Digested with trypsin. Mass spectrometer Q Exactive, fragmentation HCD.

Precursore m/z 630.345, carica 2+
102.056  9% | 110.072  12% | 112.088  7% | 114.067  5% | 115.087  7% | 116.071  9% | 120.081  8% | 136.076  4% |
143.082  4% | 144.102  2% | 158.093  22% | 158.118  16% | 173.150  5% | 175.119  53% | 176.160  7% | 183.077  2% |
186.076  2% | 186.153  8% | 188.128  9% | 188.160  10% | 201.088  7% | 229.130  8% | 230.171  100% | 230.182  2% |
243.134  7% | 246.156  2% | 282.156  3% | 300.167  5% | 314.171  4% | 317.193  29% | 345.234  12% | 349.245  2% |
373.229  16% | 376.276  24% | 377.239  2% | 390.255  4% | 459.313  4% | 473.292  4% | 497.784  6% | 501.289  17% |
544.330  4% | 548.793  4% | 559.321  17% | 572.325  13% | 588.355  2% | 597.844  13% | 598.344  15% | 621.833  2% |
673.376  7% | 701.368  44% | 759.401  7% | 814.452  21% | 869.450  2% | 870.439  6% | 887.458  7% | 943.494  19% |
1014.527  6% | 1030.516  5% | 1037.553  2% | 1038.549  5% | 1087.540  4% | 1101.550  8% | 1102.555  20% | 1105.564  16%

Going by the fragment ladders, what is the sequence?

Precursor (2+) at m/z 630.345: neutral mass 1258.675 Da.

y ions: C-terminus first, starting mass water plus a proton (19.018):
y1 175.119: +156.101 = R
y2 246.156: +71.037 = A
y3 317.193: +71.037 = A
y5 559.321: +242.128 = a gap (could be E + L/I, in either order)
y7 759.401: +200.080 = a gap (could be A + E, in either order)
Spacing between the final y ion and MH+: 500.28 = a gap (could be D + R, after taking off the terminal +229.16, in either order)

b-ion series, N-terminus onward, starting at 1.007 (a proton):
b ion 501.289: +500.282 = a gap (could be D + R, after taking off the terminal +229.16, in either order)
b ion 572.325: +71.036 = A
b ion 701.368: +129.043 = E
b ion 814.452: +113.084 = L/I
b ion 943.494: +129.042 = E
b ion 1014.527: +71.033 = A
Last b -> MH+ - H2O (whole peptide): 227.15 = a gap (could be A + R, or L/I + N, or Q + V, in either order)

Partial sequence: <500.282>AELEAAR. I and L are not distinguished.

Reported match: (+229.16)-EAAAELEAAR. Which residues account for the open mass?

The gap of 500.282 is (+229.16)-EAA, calculated 500.280.
Its calculated mass is 1258.672 Da, and the precursor gives 1258.675.

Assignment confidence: 99%
Peak labels: immonium E = 102.06 | immonium R-NH3 = 112.09 | y1-NH3 = 158.09 | y1 = 175.12 | y2-NH3 = 229.13 | whole tag = 230.17 | y2 = 246.16 | y3-NH3 = 300.17 | internal-AEL = 314.17 | y3 = 317.19 | a3 = 473.29 | b3 = 501.29 | a4 = 544.33 | y5 = 559.32 | b4 = 572.33 | p-NH3²⁺ = 621.83 | a5 = 673.38 | b5 = 701.37 | y7 = 759.40 | b6 = 814.45 | b7 = 943.49 | b8 = 1014.53